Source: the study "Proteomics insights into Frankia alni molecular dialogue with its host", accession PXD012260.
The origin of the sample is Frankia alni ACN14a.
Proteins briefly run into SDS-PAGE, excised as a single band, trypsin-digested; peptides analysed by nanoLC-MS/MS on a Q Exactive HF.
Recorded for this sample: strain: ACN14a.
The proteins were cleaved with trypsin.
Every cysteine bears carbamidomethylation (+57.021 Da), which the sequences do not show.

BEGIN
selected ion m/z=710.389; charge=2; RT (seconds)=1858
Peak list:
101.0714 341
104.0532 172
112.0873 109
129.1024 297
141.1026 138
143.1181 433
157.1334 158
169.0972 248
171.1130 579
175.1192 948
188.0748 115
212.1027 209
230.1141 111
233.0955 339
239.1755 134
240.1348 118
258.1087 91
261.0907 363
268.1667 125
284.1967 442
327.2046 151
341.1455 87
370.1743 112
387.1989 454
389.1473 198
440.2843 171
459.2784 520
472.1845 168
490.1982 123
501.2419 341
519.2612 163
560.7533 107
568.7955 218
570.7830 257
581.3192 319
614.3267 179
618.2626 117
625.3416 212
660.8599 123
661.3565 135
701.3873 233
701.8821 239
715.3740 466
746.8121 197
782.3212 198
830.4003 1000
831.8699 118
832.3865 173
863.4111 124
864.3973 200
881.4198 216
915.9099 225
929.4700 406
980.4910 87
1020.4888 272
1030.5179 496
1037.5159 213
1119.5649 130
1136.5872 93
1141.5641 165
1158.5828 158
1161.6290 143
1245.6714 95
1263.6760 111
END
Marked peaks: 112.0873: imm. R-17 | 143.1181: a2 | 171.1130: b2 | 175.1192: y1 | 284.1967: b3 | 440.2843: b5 | 459.2784: y4 | 519.2612: y10^2+ | 568.7955: y11^2+ | 614.3267: b13-18^2+ | 625.3416: y12^2+ | 660.8599: y13^2+ | 661.3565: y13^2+ 13C | 701.3873: prec-18^2+ | 701.8821: prec-17^2+ | 863.4111: y8-18 | 864.3973: y8-17 | 881.4198: y8 | 980.4910: y9 | 1020.4888: y10-17 | 1037.5159: y10 | 1119.5649: y11-17 | 1136.5872: y11 | 1245.6714: b13
Proposed sequence: VAIVGVGYSDAGRR [0.99]
PTMs: none
Backbone bonds with an ion: 8 of 13
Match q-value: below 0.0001
Protein match: Lipid transfer protein (FRAAL0409, Q0RTL4)
Species: Frankia alni
Residues whose order the peaks leave open: G7-D10, A11-R13
Looks chimeric with: MEQTVDTLNPDR (2+, m/z 709.83): 261.0907: b2 | 387.1989: y3 | 389.1473: b3 | 490.1982: b4 | 501.2419: y4 | 715.3740: y6 | 830.4003: y7 | 929.4700: y8 | 1030.5179: y9 | 1158.5828: y10